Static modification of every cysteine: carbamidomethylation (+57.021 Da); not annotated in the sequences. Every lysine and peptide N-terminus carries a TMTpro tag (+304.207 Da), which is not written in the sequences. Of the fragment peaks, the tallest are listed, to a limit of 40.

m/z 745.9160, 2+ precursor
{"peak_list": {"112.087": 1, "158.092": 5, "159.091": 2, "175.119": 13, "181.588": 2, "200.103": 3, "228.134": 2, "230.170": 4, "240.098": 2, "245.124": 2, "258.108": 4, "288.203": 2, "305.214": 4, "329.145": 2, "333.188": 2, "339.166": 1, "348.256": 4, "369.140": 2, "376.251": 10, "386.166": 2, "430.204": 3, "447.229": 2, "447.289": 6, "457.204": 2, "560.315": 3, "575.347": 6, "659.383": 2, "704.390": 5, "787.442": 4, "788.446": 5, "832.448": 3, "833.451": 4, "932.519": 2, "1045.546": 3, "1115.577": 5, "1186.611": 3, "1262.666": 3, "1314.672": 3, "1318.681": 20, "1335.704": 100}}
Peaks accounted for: {"175.119": "y_1 +R", "333.188": "y_3 +AS", "447.229": "y_4 +N", "560.315": "y_5 +L", "659.383": "y_6 +V", "787.442": "y_7 +Q", "1115.577": "y_10 +AQE", "376.251": "b_1 +A", "447.289": "b_2 +A", "575.347": "b_3 +Q", "704.390": "b_4 +E", "832.448": "b_5 +Q", "158.092": "y_1-NH3", "245.124": "y_2-NH3", "430.204": "y_4-NH3", "348.256": "a_1", "329.145": "int(AQE)", "386.166": "int(QEQ)", "457.204": "int(AQEQ)", "112.087": "immonium R-NH3", "305.214": "cleaved tag", "788.446": "y_7 isotope"}
Leading candidate: AAQEQVLNASR 99%
Modified residues: only the fixed ones | Formula: C56[13C]7H108N18[15N]2O21 | Theoretical neutral mass: 1489.8173 Da | Share of listed intensity explained: 36% | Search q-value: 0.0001 | From protein: DnaJ homolog subfamily C member 2 (Dnajc2, P54103)

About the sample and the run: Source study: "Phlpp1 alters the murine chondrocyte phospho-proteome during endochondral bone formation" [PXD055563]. Sample source (organism): Mus musculus. Experimental condition: material: chondrocytes; extract: total protein (unenriched); fraction: 07. Cleavage enzyme: trypsin. Mass spectrometer used: Orbitrap Fusion Lumos.